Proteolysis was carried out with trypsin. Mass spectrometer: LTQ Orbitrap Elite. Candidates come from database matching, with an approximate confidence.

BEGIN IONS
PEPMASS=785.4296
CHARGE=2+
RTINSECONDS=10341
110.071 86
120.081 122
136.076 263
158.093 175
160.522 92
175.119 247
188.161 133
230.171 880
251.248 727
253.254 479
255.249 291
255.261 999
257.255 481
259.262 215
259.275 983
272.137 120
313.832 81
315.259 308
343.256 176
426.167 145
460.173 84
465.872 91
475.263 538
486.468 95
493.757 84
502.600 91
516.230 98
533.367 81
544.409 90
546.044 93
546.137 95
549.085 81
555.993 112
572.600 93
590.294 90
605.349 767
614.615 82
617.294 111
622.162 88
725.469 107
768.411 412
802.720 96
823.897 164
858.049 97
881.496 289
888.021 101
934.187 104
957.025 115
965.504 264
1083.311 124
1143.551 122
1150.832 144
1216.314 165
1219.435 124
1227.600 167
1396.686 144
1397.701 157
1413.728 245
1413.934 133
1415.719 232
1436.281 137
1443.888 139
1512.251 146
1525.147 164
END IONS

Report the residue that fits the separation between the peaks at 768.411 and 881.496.
Spacing 113.085 -> leucine or isoleucine (L/I), residue mass 113.084.

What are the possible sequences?
(+229.16)-LFDYLVDSVNR
Confidence: very high, 99%

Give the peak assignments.
120.08 -> Imm-F, 136.08 -> Imm-Y, 158.09 -> y1-17, 175.12 -> y1, 230.17 -> intact tag, 272.14 -> y2-17, 315.26 -> a1, 343.26 -> b1, 426.17 -> int. FDY, 475.26 -> y4, 590.29 -> y5, 605.35 -> b3, 768.41 -> b4, 881.50 -> b5, 965.50 -> y8, 1227.60 -> y10

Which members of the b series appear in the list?
b1, b3, b4 and b5.

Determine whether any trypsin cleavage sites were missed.
None were missed.